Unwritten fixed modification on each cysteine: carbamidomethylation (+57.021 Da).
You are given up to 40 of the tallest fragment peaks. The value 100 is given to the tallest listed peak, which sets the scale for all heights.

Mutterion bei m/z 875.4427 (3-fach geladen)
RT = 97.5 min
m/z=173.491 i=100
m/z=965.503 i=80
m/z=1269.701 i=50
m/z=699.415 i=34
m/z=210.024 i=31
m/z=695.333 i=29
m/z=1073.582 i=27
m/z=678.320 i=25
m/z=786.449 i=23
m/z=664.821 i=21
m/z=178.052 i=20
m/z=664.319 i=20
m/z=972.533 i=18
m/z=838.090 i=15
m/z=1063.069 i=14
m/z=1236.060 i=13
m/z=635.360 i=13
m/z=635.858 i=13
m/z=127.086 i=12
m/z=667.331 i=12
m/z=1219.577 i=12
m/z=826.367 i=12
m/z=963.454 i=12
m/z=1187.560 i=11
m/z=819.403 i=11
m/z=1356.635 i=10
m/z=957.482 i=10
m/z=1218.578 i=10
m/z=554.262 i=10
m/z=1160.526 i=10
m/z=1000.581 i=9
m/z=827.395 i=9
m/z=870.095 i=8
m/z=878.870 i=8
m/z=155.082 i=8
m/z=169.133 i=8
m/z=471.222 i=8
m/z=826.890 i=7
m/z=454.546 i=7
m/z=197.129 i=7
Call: IGAQMGHPGSPNAHPVTWSPGGIISR
Match confidence: 90%
Not ruled out: none found
PTMs: none | Chemical formula: C115H178N36O33S | Intensity explained: 52% | Measured neutral mass: 2623.306 Da | Order not shown by the fragments: I1-H7, P8-A13, P15-V16, P20-R26
What each peak is:
699.415: y7
786.449: y8
972.533: y9
1073.582: y10
1269.701: y12
635.360: y12²⁺
965.503: y19²⁺
695.333: b7
1218.578: b13
678.320: b14²⁺
826.890: b17²⁺
963.454: b19²⁺
127.086: PG-CO internal
155.082: PG internal
169.133: PV-CO internal
197.129: PV internal
635.858: y12²⁺+i
827.395: b17²⁺+i
1219.577: b13+i

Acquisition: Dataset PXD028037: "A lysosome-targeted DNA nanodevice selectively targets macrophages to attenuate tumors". The sample material stems from Mus musculus. The study asks why tumor-associated macrophages cross-present antigens poorly, linking this to hyperactive lysosomal cysteine protease activity, and tests a lysosome-targeted DNA nanodevice (E64-DNA) that inhibits these proteases in mouse tumor models. Proteomics compared whole-cell lysates of M1 and M2 bone marrow-derived macrophages and sorted M1-like and M2-like tumor-associated macrophages. Digest: trypsin. Acquisition details: instrument Orbitrap Fusion Lumos, fragmentation HCD.